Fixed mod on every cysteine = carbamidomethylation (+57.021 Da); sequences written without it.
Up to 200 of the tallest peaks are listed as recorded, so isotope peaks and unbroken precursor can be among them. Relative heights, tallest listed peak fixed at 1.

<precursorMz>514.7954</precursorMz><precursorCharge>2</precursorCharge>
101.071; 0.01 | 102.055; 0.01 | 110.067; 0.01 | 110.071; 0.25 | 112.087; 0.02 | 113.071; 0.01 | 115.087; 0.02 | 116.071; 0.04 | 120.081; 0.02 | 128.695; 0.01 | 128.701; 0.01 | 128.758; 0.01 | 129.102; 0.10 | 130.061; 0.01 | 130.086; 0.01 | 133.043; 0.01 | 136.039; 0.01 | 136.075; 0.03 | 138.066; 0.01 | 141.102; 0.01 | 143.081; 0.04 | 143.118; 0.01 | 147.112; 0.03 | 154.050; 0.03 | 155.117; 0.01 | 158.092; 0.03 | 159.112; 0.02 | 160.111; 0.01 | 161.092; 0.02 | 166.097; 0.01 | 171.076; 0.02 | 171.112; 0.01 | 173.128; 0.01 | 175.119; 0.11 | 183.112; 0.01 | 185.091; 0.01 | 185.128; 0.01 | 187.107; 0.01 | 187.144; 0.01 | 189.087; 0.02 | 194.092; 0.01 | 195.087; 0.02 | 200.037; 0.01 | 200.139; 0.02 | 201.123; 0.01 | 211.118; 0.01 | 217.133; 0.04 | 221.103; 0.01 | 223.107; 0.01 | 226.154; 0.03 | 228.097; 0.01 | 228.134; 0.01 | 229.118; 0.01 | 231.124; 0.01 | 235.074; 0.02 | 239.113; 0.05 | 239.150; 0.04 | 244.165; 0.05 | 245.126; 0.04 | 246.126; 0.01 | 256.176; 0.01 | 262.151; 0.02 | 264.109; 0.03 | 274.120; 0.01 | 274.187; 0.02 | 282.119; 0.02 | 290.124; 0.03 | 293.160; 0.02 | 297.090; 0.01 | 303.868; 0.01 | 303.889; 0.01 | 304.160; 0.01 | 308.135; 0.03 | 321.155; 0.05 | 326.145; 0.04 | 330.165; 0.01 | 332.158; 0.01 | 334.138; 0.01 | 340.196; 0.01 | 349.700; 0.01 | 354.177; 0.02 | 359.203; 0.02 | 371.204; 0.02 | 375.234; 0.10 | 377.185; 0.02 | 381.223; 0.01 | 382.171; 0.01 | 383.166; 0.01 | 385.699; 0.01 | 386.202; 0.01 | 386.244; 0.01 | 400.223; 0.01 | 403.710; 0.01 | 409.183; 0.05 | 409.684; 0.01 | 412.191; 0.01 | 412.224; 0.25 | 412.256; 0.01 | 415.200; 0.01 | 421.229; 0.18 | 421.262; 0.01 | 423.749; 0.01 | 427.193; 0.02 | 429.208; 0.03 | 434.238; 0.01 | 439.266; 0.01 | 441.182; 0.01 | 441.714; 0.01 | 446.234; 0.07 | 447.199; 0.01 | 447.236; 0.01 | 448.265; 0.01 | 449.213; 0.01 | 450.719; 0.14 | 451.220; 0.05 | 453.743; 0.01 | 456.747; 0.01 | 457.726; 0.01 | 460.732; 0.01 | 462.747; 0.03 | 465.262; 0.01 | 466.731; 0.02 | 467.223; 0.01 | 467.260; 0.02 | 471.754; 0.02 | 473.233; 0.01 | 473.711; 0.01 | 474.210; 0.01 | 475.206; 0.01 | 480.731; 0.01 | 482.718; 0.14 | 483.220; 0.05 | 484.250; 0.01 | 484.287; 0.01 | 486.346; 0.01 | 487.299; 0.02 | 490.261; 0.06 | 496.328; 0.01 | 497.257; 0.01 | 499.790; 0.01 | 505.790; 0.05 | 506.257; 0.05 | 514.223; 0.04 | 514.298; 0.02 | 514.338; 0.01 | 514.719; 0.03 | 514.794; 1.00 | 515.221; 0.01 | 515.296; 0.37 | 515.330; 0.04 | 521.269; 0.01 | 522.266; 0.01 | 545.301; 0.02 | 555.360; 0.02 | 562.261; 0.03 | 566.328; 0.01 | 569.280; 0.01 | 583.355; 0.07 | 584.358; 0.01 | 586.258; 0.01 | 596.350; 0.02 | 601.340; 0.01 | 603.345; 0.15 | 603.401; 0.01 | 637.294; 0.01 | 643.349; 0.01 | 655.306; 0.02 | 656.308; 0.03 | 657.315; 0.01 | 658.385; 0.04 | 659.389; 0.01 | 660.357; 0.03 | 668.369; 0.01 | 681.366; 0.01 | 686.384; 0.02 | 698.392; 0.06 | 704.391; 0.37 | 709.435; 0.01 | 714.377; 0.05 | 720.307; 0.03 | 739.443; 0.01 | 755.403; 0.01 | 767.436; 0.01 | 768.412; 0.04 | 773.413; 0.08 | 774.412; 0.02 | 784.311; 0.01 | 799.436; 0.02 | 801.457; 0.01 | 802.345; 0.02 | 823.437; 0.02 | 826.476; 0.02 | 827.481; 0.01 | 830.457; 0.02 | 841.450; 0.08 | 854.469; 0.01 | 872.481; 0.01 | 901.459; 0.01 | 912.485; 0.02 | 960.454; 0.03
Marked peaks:
y1: 175.119
y2: 262.151
y4: 446.234
y5: 545.301
y6: 658.385
y7: 773.413
y8++: 465.262
b2: 256.176
b3: 371.204
b4: 484.287
b5: 583.355
b7: 767.436
b8: 854.469
y1-NH3: 158.092
y2-NH3: 245.126
y3-NH3: 332.158
y4-NH3: 429.208
y7-H2O: 755.403
y8-NH3: 912.485
y8-NH3++: 456.747
b2-NH3: 239.150
b3-NH3: 354.177
b4-NH3: 467.260
b5-NH3: 566.328
a5: 555.360
a7: 739.443
a8: 826.476
parent-H2O++: 505.790
parent++: 514.794
Imm-R-NH3: 112.087
y4 isotope: 447.236
parent++ isotope: 515.296
b5 isotope: 584.358
y6 isotope: 659.389
y7 isotope: 774.412
a8 isotope: 827.481
Call: VRDLVPSSR
Reliability: 99%
Chemical formula: C43H77N15O14; Calculated monoisotopic mass: 1027.5774 Da; Mass error: -1.2 ppm; Matched intensity: 35%; Bond coverage: 7 of 8; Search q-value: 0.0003; Protein match: Protein FAM234A (FAM234A, Q9H0X4); Order not shown by the fragments: P6-S7
Looks chimeric with: STHTLDLSR, charge 2, m/z 515.27; its peaks: b2 189.087, b3 326.145, y3 375.234, b4 427.193, y4 490.261, y5 603.345, b6 655.306, y6 704.391, y7 841.450

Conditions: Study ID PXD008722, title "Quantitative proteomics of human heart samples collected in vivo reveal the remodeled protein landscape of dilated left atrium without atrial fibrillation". The origin of the sample is Homo sapiens. Recorded for this sample: material: right atrium biopsy; clinical group: mitral valve regurgitation; fraction: 12. Digestion enzyme: trypsin. These are HCD spectra acquired on Q Exactive.